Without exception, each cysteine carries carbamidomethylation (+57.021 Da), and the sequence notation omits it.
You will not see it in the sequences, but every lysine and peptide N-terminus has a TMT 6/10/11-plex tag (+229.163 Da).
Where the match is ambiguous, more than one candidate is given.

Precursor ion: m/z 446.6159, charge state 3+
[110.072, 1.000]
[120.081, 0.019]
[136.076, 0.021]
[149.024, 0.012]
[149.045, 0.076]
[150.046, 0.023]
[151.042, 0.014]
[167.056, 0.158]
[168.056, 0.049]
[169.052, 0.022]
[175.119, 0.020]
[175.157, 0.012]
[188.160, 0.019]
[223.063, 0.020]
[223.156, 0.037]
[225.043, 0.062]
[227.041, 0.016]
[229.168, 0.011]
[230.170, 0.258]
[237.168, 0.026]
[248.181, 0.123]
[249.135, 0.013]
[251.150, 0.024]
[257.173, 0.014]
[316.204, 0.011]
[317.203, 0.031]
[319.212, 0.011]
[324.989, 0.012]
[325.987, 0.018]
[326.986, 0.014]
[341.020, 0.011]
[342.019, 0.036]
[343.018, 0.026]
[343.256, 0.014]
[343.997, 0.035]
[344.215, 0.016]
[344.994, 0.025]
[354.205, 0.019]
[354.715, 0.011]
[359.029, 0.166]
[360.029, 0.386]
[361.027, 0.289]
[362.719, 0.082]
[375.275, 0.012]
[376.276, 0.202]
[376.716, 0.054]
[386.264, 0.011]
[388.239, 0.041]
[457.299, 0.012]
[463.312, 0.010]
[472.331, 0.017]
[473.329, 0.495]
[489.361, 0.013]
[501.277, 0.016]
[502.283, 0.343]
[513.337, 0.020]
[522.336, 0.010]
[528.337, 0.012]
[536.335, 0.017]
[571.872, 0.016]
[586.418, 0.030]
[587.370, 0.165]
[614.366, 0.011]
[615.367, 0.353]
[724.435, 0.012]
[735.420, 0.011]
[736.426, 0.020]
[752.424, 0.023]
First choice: SANLHLPK
How sure: 0.99
Lower-ranked matches: n/a
PTMs: only the fixed ones | Molecular formula: C55[13C]8H106N14[15N]2O15 | Matched intensity: 60% | Bond coverage: 7 of 7 | Stretches of unproven order: none
Peak identities: {"376.276": "y1", "473.329": "y2", "237.168": "y2^2", "586.418": "y3", "317.203": "b1", "388.239": "b2", "502.283": "b3", "615.367": "b4", "752.424": "b5", "376.716": "b5^2", "587.370": "a4", "724.435": "a5", "223.156": "int(LH-28)", "251.150": "int(LH)", "110.072": "immonium H", "230.170": "cleaved tag"}

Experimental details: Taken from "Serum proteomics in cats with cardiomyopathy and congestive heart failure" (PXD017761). Biological source: Felis catus. Protease used: trypsin. MS/MS acquired on Q Exactive.